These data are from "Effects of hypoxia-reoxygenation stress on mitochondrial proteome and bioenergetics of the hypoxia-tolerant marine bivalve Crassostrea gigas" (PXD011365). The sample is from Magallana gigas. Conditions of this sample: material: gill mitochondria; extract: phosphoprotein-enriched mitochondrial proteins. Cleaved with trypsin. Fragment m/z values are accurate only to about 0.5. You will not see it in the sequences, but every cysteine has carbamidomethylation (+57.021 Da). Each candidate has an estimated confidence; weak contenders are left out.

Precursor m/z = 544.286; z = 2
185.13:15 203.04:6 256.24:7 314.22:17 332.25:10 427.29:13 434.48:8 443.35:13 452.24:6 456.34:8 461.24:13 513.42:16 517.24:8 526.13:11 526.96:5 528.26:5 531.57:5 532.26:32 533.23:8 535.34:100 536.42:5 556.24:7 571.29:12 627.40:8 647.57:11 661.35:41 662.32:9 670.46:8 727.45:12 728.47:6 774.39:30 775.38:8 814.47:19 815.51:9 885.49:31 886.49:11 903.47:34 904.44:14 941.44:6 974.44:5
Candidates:
#1 LAELEAENAK (confidence 0.99)
Chemical formula: C46H78N12O18 | Bonds covered: 8 of 9 | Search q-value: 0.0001 | Neutral mass: 1086.557 Da | Order taken from the database: N8-A9
Fragment assignments:
ion	m/z
p-H2O^2+	535.34
y(6)	661.35
y(8)	903.47
y(5)	532.26
y(7)	774.39
b(3)	314.22
b(2)	185.13
y(8) M+1	904.44
b(4)	427.29
y(4)	461.24
y(4)-H2O or y(8)-H2O^2+	443.35
y(3)	332.25
y(6) M+1	662.32
b(6)	627.40
y(5) M+1	533.23
y(7) M+1	775.38
b(5)	556.24
y(8)^2+	452.24
b(9)	941.44
y(9)	974.44
a(5)	528.26